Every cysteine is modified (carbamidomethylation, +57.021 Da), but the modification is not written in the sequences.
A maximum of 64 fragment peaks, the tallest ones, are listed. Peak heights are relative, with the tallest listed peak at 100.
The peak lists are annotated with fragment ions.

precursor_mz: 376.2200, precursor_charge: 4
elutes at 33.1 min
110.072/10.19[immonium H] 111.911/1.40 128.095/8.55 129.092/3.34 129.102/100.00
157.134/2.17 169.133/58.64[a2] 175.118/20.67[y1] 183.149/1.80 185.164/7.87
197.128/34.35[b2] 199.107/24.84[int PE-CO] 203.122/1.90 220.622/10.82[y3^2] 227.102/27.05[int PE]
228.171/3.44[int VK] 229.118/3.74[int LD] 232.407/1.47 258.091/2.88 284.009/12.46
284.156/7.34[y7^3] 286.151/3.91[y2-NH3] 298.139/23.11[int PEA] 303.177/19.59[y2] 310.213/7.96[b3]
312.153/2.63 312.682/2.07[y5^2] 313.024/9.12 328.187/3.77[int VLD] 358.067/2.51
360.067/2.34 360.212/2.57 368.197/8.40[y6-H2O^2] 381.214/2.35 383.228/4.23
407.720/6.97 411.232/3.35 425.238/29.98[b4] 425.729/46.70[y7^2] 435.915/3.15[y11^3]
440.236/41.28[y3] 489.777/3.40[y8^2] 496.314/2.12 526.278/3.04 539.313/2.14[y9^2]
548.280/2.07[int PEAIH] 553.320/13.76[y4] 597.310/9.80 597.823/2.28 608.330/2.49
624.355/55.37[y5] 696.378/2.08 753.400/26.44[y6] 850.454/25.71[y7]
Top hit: PVLDVKPEAIHQR [90%]
Modifications: none
Chemical formula: C67H112N20O19
Calculated mass: 1500.8413 Da
Bond coverage: 11 of 12
Protein match: Fructose-1,6-bisphosphatase isozyme 2 (FBP2, O00757)
Precursor neutral mass: 1500.851 Da
Residues whose order the peaks leave open: P1-V2

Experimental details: The sample was obtained from Homo sapiens. The method of fragmentation was HCD.